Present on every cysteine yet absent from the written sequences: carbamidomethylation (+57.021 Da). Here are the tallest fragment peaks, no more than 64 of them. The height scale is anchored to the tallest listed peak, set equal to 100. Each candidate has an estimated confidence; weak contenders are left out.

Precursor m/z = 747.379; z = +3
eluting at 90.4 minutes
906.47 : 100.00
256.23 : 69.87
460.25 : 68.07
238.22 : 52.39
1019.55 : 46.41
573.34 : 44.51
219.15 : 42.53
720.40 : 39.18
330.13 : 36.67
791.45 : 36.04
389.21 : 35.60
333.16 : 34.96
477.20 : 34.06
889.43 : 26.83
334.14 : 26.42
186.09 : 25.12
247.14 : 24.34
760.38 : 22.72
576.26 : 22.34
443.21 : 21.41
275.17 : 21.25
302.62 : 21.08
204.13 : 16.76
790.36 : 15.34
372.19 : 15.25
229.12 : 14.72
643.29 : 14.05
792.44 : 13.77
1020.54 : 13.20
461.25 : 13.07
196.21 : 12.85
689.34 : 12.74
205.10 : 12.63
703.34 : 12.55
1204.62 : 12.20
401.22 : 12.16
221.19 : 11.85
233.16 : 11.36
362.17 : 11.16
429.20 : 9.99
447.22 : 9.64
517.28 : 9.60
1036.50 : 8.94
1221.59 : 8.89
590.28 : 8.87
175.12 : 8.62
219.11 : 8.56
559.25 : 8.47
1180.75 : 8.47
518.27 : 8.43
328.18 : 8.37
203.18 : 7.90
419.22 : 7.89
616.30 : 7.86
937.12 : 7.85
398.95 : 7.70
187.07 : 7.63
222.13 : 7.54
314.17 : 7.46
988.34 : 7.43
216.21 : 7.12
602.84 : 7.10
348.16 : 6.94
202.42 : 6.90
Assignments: 204.13 (y2 +GK) | 275.17 (y3 +A) | 389.21 (y4 +N) | 460.25 (y5 +A) | 573.34 (y6 +I) | 720.40 (y7 +F) | 791.45 (y8 +A) | 906.47 (y9 +D) | 1019.55 (y10 +I) | 1204.62 (y12 +GQ) | 247.14 (b2 +FV) | 362.17 (b3 +D) | 477.20 (b4 +D) | 576.26 (b5 +V) | 689.34 (b6 +L) | 760.38 (b7 +A) | 889.43 (b8 +E) | 1036.50 (b9 +F) | 1221.59 (b11 +GQ) | 372.19 (y4-NH3) | 219.15 (a2) | 186.09 (int(GQ)) | 187.07 (int(DA)) | 205.10 (int(FG)) | 219.11 (int(AF)) | 229.12 (int(ID)) | 314.17 (int(LAE)) | 328.18 (int(DVL)) | 330.13 (int(VDD)) | 333.16 (int(FGQ)) | 334.14 (int(EFG)) | 348.16 (int(AEF)) | 443.21 (int(DDVL)) | 447.22 (int(IDAF))
Plausible peptides:
1. FVDDVLAEFGQIDAFIANAGK (very high, 99%)
Calculated monoisotopic mass: 2239.1161 Da
Share of listed intensity explained: 68%
Cleavages seen: 17 of 20
Protein match: L-xylulose reductase (ASPBRDRAFT_46084, A0A1L9UB81)
Residues: 129-149
Neutral mass: 2239.115 Da

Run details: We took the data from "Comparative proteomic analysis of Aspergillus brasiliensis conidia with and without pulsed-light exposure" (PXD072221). The sample originates from Aspergillus brasiliensis CBS 101740. The sample: strain: CBS 101740; material: conidia; treatment: pulsed light; dose: 1.24 J/cm2. Protease used: trypsin. The instrument used was Q Exactive HF.